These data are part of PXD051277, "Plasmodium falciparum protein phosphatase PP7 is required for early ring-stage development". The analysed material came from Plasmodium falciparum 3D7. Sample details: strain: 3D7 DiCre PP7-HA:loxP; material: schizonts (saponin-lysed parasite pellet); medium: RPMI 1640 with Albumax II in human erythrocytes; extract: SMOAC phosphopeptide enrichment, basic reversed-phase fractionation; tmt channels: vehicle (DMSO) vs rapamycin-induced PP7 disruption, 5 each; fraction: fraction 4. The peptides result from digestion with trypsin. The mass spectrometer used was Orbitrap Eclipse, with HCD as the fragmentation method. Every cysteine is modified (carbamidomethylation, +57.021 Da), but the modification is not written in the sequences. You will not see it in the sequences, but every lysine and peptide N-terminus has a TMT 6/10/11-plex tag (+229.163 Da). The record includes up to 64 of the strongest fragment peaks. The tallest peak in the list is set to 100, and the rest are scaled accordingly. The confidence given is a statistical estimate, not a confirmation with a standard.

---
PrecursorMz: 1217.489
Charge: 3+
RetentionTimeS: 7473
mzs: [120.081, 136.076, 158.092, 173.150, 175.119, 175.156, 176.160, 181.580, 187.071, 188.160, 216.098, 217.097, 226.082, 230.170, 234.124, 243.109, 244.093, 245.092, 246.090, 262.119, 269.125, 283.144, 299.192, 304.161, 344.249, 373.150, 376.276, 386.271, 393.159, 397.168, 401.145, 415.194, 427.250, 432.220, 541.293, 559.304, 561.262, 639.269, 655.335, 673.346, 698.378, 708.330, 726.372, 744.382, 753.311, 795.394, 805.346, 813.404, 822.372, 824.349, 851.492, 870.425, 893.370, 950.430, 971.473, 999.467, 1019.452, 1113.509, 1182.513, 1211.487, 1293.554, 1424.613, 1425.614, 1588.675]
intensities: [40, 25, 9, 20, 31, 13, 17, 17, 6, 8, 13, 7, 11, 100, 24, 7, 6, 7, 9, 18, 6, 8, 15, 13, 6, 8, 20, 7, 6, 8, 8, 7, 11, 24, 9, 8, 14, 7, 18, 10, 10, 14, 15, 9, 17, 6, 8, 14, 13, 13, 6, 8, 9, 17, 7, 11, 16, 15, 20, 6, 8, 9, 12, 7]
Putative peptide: S(ph)QNNASGENFSQMNFYNQYS(ph)GANFEQER
Confidence in the match: almost certain, 98%
Modifications: phosphorylation on S1 and phosphorylation on S20
Intensity explained: 73%
Residues whose order the peaks leave open: Q2-N3, S6-N9, F10-S20, G21-A22
Ion assignments:
Imm-F	120.081
Imm-Y	136.076
y1-17	158.092
y1	175.119
int GE	187.071
int SQ	216.098
int EN-18	226.082
whole tag	230.170
int NF-28	234.124
int QN	243.109
int EN	244.093
int MN	246.090
int NF	262.119
y2	304.161
int MNF	393.159
b1	397.168
y3-17	415.194
b2-98	427.250
y3	432.220
b3-98	541.293
y4	561.262
b3	639.269
b4-98	655.335
y5	708.330
b5-98	726.372
b4	753.311
y6-17	805.346
b6-98	813.404
y6	822.372
b5	824.349
b7-98	870.425
b6-18	893.370
y8	950.430
b8-98	999.467
y9-98	1019.452
b9-98	1113.509
y10-98	1182.513
b9	1211.487
y12-98	1424.613
y12-98 iso1	1425.614